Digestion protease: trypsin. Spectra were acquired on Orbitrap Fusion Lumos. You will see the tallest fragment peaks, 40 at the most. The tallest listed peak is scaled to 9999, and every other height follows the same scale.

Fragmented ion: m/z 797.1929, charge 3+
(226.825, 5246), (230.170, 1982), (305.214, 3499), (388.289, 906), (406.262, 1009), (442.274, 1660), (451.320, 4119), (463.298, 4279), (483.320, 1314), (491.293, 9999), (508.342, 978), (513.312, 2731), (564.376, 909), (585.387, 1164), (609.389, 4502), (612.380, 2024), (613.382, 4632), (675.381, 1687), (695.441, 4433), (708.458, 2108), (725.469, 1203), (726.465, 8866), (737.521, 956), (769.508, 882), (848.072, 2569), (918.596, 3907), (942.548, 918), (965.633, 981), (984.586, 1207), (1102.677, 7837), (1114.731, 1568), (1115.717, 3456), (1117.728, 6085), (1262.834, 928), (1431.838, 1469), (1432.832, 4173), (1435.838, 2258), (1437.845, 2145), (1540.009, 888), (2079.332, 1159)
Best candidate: [TMTpro]-K[TMTpro]IDAIIK[TMTpro]PFK[TMTpro]
Match probability: 90%
Elemental formula: C89[13C]28H197N17[15N]8O25; Theoretical neutral mass: 2388.5615 Da; Precursor error: -1.9 ppm; Bond coverage: 5 of 9; Measured neutral mass: 2388.557 Da; Order taken from the database: I2-D3, A4-I6, P8-F9
Annotated peaks:
(226.825, 5246) <none>, (230.170, 1982) <none>, (305.214, 3499) <whole tag>, (388.289, 906) <none>, (406.262, 1009) <none>, (442.274, 1660) <none>, (451.320, 4119) <y1>, (463.298, 4279) <none>, (483.320, 1314) <b3(2+)>, (491.293, 9999) <none>, (508.342, 978) <none>, (513.312, 2731) <none>, (564.376, 909) <y4(2+)>, (585.387, 1164) <none>, (609.389, 4502) <none>, (612.380, 2024) <none>, (613.382, 4632) <none>, (675.381, 1687) <none>, (695.441, 4433) <y3>, (708.458, 2108) <none>, (725.469, 1203) <none>, (726.465, 8866) <none>, (737.521, 956) <b1>, (769.508, 882) <none>, (848.072, 2569) <b7(2+)>, (918.596, 3907) <none>, (942.548, 918) <none>, (965.633, 981) <b3>, (984.586, 1207) <none>, (1102.677, 7837) <none>, (1114.731, 1568) <none>, (1115.717, 3456) <none>, (1117.728, 6085) <none>, (1262.834, 928) <b6>, (1431.838, 1469) <none>, (1432.832, 4173) <none>, (1435.838, 2258) <none>, (1437.845, 2145) <none>, (1540.009, 888) <none>, (2079.332, 1159) <none>
Probably mixed in: [TMTpro]-WPSPLVGTK[TMTpro] [z=2] - y3 609.389, b3 675.381, y4 708.458, y6 918.596, b6 984.586, y8 1102.677